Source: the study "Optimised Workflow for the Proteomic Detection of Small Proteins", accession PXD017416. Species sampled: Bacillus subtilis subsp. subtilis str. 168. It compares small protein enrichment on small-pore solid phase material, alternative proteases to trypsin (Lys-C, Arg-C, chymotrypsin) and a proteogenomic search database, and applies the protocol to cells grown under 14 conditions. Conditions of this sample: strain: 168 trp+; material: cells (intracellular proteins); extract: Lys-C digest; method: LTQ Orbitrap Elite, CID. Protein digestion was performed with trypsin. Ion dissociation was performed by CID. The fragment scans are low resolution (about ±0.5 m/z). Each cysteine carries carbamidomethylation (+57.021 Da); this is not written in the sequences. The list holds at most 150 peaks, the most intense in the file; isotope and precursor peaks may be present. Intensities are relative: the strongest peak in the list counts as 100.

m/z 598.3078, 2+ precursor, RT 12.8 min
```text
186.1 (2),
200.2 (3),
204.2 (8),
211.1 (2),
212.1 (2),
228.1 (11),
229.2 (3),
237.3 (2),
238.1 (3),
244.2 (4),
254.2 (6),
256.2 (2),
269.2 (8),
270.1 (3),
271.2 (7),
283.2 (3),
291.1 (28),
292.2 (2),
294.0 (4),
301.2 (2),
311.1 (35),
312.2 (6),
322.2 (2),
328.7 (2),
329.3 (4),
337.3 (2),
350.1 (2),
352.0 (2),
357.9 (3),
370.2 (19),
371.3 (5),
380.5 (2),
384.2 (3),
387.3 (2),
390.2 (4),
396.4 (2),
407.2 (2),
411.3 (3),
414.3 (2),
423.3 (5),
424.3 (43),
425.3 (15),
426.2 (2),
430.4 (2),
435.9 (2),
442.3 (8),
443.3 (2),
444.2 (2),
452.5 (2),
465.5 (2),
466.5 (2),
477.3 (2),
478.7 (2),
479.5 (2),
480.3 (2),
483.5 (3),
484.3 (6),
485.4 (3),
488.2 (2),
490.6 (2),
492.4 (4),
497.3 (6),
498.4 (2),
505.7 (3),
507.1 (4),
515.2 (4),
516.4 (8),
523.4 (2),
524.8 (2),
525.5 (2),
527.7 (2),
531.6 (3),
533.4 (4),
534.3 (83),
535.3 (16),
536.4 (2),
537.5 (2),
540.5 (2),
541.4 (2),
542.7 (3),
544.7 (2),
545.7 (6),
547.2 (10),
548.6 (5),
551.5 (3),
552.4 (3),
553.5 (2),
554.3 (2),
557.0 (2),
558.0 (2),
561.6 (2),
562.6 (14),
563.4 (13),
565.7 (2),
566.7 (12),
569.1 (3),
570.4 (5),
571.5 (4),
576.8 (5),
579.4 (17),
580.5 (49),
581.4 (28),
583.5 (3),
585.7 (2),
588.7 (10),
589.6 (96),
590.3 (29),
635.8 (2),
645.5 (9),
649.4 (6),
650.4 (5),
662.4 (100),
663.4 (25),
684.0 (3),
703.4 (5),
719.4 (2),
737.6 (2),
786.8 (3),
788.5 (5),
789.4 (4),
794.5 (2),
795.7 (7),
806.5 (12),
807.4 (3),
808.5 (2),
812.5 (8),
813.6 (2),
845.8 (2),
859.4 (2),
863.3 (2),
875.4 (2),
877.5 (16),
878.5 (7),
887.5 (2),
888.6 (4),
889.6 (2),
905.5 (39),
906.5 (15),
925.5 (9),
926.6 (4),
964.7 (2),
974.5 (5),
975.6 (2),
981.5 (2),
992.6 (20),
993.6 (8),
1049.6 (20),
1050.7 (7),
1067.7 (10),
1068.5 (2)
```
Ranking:
#1 NRIYDGSVSGK (secure)
Modifications: none | Chemical formula: C50H82N16O18 | Calculated monoisotopic mass: 1194.5993 Da | Mass error: +1.5 ppm | Bond coverage: 8 of 10 | Measured neutral mass: 1194.601 Da | Termini: one end was not made by the enzyme
Explained peaks: y2 204.2, b2-NH3 254.2, b2 271.2, y3 291.1, b3 384.2, y4 390.2, y6 534.3, y6 M+1 535.3, b4 547.2, precursor-H2O²⁺ 589.6, y7 649.4, b5 662.4, b5 M+1 663.4, b7-H2O 788.5, b7 806.5, b7 M+1 807.4, y8 812.5, y8 M+1 813.6, a8 877.5, b8 905.5, b8 M+1 906.5, y9 925.5, y9 M+1 926.6, b9-H2O 974.5, b9-H2O M+1 975.6, b9 992.6, b9 M+1 993.6, b10 1049.6, b10 M+1 1050.7